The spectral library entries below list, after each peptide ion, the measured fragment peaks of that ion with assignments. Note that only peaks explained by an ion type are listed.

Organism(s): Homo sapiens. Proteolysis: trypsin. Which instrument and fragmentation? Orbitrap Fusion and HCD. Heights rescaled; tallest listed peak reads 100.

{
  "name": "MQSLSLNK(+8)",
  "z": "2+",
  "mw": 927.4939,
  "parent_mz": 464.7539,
  "data": [[137.116, 32.1, "y1-H2O"], [155.126, 13.8, "y1"], [243.080, 22.6, "b2-NH3"], [252.141, 10.8, "y2-NH3"], [260.106, 30.2, "b2"], [269.169, 48.6, "y2"], [288.157, 14.4, "int SLS"], [315.169, 10.7, "int SLN"], [382.255, 18.6, "y3"], [390.230, 9.4, "y7-H2O²⁺"], [469.286, 40.7, "y4"], [669.404, 100.0, "y6"], [779.444, 14.3, "y7-H2O"], [780.437, 46.4, "y7-NH3"], [797.463, 20.9, "y7"]]
}
Reliability: secure, 99%

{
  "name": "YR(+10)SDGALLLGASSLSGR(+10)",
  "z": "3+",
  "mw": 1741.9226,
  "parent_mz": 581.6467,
  "data": [[136.075, 5.1, "immonium Y"], [185.126, 4.8, "y1"], [242.148, 5.2, "y2"], [329.181, 5.8, "y3"], [387.190, 4.9, "b7²⁺"], [442.266, 7.0, "y4"], [443.734, 5.2, "b8²⁺"], [529.298, 18.4, "y5"], [532.241, 6.3, "b4"], [616.325, 28.0, "y6"], [660.298, 19.5, "b6"], [687.361, 17.4, "y7"], [726.379, 7.8, "y8-H2O"], [744.387, 100.0, "y8"], [773.380, 69.6, "b7"], [857.467, 25.5, "y9"], [886.466, 56.7, "b8"]]
}
Reliability: secure, 99%

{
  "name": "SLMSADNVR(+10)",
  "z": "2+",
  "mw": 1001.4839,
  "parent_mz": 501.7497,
  "data": [[173.128, 100.0, "a2"], [185.127, 8.4, "y1"], [201.123, 30.0, "b2"], [219.080, 5.4, "int MS"], [398.238, 17.9, "y3"], [513.269, 10.5, "y4"], [584.303, 26.5, "y5"], [671.335, 89.3, "y6"], [784.362, 8.1, "y7-H2O"], [802.372, 94.0, "y7"]]
}
Reliability: secure, 99%

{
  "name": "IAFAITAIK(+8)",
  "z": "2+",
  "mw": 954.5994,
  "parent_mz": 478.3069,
  "data": [[120.081, 51.9, "immonium F"], [137.116, 5.6, "y1-H2O"], [155.127, 12.3, "y1"], [157.133, 74.4, "a2"], [173.093, 5.5, "int TA"], [185.128, 41.0, "b2"], [191.118, 17.5, "int AF-CO"], [219.113, 15.2, "int AF"], [268.165, 14.0, "int AIT-H2O"], [268.212, 14.2, "y2"], [286.177, 7.6, "int AIT"], [290.151, 9.6, "int AFA"], [332.194, 11.7, "b3"], [339.248, 17.8, "y3"], [357.213, 13.0, "int AITA"], [375.241, 5.7, "a4"], [403.234, 6.6, "b4"], [440.296, 41.9, "y4"], [553.379, 37.5, "y5"], [624.418, 57.1, "y6"], [771.486, 100.0, "y7"], [842.521, 63.0, "y8"]]
}
Reliability: secure, 99%

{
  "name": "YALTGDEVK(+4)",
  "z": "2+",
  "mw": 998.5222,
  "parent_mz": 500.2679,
  "data": [[133.127, 8.5, "y1-H2O"], [136.076, 100.0, "immonium Y"], [187.144, 5.4, "int LT-CO"], [207.113, 77.4, "a2"], [215.140, 6.2, "int LT"], [235.107, 44.6, "b2"], [250.206, 11.6, "y2"], [403.147, 15.6, "int TGDE"], [551.299, 32.5, "y5"], [652.345, 67.9, "y6"], [747.419, 7.7, "y7-H2O"], [765.430, 85.5, "y7"], [836.464, 41.7, "y8"]]
}
Reliability: secure, 99%

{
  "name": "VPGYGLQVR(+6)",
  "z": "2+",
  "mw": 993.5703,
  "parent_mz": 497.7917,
  "data": [[136.074, 5.9, "immonium Y"], [155.080, 13.4, "int PG"], [169.133, 6.3, "a2"], [181.138, 6.9, "y1"], [318.143, 6.7, "int PGY"], [448.257, 100.0, "y8²⁺"], [578.371, 39.4, "y5"], [741.433, 38.8, "y6"], [798.455, 99.8, "y7"], [895.510, 26.1, "y8"]]
}
Reliability: secure, 99%